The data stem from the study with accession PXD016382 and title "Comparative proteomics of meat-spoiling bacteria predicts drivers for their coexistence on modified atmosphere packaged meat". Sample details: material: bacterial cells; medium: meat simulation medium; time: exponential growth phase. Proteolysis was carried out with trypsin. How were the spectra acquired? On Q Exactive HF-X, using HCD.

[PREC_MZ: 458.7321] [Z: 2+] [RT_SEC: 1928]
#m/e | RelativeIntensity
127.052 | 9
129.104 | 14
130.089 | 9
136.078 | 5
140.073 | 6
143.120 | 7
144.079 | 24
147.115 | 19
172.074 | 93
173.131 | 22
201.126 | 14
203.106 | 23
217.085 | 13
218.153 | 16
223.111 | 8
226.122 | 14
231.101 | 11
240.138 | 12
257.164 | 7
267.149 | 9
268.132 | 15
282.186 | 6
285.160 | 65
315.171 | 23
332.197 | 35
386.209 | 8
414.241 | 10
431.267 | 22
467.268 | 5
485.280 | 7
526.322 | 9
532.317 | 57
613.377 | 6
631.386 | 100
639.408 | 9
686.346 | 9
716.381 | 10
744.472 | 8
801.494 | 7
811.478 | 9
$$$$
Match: TEAYYAAK 30%
Measured neutral mass: 915.450 Da
Annotation: y1-NH3+ (130.089) | imm Y (136.078) | y1+ (147.115) | y2-NH3+ (201.126) | a2+ (203.106) | y2+ (218.153) | b2+ (231.101) | y6+ (686.346)